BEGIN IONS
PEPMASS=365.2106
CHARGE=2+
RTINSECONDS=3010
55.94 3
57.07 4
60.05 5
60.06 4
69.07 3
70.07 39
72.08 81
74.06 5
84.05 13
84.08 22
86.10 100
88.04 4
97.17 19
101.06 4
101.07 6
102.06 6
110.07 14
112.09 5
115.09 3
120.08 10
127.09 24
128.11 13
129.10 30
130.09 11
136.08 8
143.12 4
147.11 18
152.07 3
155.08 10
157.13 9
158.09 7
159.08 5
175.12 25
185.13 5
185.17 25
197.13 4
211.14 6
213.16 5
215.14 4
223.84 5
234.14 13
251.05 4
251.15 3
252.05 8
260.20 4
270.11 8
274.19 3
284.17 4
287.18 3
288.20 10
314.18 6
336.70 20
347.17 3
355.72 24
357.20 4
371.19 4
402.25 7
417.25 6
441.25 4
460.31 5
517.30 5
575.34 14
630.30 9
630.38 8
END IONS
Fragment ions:
y1 +K	147.11
y2 +S	234.14
y4 +LI	460.31
y5 +D	575.34
y6^2 +P	336.70
b2 +GP	155.08
b3 +D	270.11
y1-H2O	129.10
y1-NH3	130.09
a2	127.09
Imm-S	60.05
Imm-P	70.07
Imm-K-NH3	84.08
Imm-L/I	86.10
Imm-D	88.04
Call: GPDLISK (85%); GPDILSK (10%)
These differ only by I and L, which have the same mass.
Elemental formula: C32H56N8O11 | Error: -0.3 ppm | Matched intensity: 43% | Cleavages seen: 5 of 6 | Observed mass: 728.407 Da | Residues the ladder does not order: none

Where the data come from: The sample is from Drosophila melanogaster. Conditions of this sample: strain: S2R+; material: cells; genotype: control knockdown (lacZ dsRNA). The peptides come from proteins digested with trypsin. The instrument was Q Exactive Plus, and the fragmentation method was HCD.